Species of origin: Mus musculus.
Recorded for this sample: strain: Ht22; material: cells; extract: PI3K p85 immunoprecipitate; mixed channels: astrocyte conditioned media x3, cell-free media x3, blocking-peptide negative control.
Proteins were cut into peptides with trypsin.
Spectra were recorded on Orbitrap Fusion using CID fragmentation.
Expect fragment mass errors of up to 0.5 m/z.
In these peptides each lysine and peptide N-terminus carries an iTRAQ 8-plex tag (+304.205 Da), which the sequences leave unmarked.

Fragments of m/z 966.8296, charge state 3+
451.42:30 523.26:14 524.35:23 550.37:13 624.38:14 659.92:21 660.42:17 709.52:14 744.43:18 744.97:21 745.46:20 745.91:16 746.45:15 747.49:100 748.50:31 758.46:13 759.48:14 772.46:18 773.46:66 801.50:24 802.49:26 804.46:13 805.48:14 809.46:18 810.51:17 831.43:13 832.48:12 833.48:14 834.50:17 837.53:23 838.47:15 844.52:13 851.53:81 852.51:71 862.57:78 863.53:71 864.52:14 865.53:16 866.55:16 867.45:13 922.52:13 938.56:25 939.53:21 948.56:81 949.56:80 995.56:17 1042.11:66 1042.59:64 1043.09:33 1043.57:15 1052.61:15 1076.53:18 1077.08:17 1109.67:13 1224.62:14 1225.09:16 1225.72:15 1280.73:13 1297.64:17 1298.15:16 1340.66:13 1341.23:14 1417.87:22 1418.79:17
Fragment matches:
y1: 451.42
y2: 550.37
b5: 747.49
b5 isotope: 748.50
b6: 844.52
y6: 938.56
y7: 995.56
y8: 1052.61
y23++: 1076.53
y9: 1109.67
b27++ or y26-H2O++: 1224.62
y12: 1280.73
b13: 1417.87
b13 isotope: 1418.79
ID: AGNTVPFGAGAAVGGSGGGGGGGSEDVK
Confidence in the match: 90%
Lower-ranked matches: -
Formula: C108[13C]14H196N36[15N]2O43
Share of listed intensity explained: 20%
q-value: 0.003
Protein: Insulin receptor substrate 1 (Irs1, P35569)
Protein positions: 1106-1133
Protein's organism: Mus musculus
Measured neutral mass: 2897.467 Da
Stretches of unproven order: A1-V5, F7-V13, G14-S16, G23-D26